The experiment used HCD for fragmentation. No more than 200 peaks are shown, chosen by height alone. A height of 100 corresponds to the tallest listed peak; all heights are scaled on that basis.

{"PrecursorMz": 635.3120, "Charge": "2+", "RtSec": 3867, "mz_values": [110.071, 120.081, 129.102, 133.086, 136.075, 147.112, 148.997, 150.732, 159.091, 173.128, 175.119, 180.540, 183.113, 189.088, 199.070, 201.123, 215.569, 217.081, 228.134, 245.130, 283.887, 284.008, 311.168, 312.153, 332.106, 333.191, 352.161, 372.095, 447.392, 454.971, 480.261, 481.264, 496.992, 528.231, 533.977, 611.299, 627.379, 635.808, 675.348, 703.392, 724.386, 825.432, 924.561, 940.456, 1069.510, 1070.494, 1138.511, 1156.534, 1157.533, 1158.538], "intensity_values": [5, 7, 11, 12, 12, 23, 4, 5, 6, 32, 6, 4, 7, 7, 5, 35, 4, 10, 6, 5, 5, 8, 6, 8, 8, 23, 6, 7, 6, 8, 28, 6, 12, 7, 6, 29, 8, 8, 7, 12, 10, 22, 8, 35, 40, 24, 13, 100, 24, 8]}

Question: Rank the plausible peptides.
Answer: ISEDTLMFWK (confident)

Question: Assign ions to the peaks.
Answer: 120.081 imm(F), 129.102 y_1-H2O+, 147.112 y_1+, 159.091 imm(W), 173.128 a_2+, 183.113 b_2-H2O+, 189.088 internal SE-CO, 199.070 internal SE-H2O, 201.123 b_2+, 217.081 internal SE, 245.130 internal LM, 312.153 b_3-H2O+, 332.106 internal SED, 333.191 y_2+, 480.261 y_3+, 481.264 y_3+ isotope, 528.231 b_5-H2O+, 611.299 y_4+, 724.386 y_5+, 825.432 y_6+, 940.456 y_7+, 1069.510 y_8+, 1138.511 y_9-H2O+, 1156.534 y_9+, 1157.533 y_9+ isotope, 1158.538 y_9+ 2nd isotope

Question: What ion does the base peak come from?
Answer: mz=1156.534; ion=y_9+; description=the last 9 residues (SEDTLMFWK), charge 1+

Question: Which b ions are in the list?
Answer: b2.

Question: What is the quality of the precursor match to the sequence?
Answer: Theoretical m/z = 635.3128, thus error = -1.3 ppm.

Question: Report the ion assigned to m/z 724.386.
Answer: That's y_5+ at m/z 724.386, in other words the last 5 residues (LMFWK), charge 1+.